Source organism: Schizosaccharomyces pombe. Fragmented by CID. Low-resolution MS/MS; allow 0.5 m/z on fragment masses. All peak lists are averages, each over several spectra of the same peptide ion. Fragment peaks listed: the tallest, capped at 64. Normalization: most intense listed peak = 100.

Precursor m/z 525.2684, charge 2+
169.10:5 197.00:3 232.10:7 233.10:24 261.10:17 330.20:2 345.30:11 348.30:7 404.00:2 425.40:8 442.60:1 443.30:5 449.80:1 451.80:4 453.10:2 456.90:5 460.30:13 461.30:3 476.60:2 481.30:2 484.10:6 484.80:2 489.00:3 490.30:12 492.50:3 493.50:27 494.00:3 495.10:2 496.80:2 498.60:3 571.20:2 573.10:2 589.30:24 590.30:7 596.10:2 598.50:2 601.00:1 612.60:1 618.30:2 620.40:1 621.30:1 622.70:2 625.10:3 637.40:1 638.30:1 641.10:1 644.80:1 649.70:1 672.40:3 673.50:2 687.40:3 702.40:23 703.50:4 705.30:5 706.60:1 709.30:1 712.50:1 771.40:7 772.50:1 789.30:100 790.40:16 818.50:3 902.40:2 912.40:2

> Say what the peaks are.
ion	m/z
y7	789.30
y5	589.30
a2	233.10
y6	702.40
b2	261.10
y7 isotope	790.40
y4	460.30
y3	345.30
y7-H2O	771.40
y2	232.10
b5	590.30
b3	348.30
b6	705.30
y6 isotope	703.50
y8++	451.80
b6-H2O	687.40
b7	818.50
b4	461.30
b3-H2O	330.20
y5-H2O	571.20
y7-H2O isotope	772.50

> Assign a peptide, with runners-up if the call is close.
M(ox)ISLEDLGR - very strong

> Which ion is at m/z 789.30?
Assignment for m/z 789.30: y7, i.e. the last 7 residues (SLEDLGR), charge 1+.

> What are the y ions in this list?
y2, y3, y4, y5, y6, y7 and y8.

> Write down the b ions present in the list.
b2, b3, b4, b5, b6 and b7.